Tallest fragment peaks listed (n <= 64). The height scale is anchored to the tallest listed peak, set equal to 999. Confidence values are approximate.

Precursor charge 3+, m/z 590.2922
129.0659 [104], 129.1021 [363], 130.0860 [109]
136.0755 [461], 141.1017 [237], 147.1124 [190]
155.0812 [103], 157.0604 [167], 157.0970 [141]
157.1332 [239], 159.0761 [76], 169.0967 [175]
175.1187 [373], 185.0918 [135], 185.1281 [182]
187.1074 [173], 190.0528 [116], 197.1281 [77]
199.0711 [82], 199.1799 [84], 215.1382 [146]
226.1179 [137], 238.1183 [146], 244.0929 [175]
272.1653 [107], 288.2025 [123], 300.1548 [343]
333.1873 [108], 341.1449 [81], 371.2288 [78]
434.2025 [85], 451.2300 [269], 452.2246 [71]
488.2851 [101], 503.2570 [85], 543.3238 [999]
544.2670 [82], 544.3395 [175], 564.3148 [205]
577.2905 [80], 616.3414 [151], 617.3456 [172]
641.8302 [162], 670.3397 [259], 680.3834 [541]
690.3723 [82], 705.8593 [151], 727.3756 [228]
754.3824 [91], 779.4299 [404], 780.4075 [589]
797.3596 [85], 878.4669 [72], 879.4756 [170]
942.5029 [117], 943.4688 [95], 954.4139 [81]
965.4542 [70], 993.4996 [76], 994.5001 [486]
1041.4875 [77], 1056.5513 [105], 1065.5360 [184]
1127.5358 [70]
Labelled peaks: y1+ +R 175.1187 | y3+ +TG 333.1873 | y5+ +PL 543.3238 | y5++ 272.1653 | y6+ +H 680.3834 | y9+ +NYV 1056.5513 | y11++ +PE 641.8302 | y12++ +G 670.3397 | y13++ +A 705.8593 | y14++ +P 754.3824 | y14+++ 503.2570 | b2-H2O+ 157.0604 | b3-H2O+ 244.0929 | b4-H2O+ 341.1449 | internal-PAG 226.1179 | imm. Y 136.0755
Suggested sequence: SSSPAGPENYVHPLTGR
Conf.: 99%
Modified residues: none; Formula: C76H117N23O26; Calculated mass: 1767.8540 Da; Mass error: +0.4 ppm; Backbone bonds with an ion: 9 of 16; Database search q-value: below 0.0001; Precursor neutral mass: 1767.855 Da; Order taken from the database: P7-E8, N9-V11, P13-L14, T15-G16

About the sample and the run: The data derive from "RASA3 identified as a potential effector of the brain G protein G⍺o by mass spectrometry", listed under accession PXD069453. organism=Mus musculus. Whole brain lysate pretreated with GDP or GTPγS; anti-Gαo or control IgG crosslinked-bead IP; short SDS-PAGE gel plug, in-gel trypsin digestion; nanoACQUITY UPLC C18, Q Exactive Plus DDA HCD. The protein sample was treated with trypsin for digestion. The mass spectrometer was Q Exactive Plus.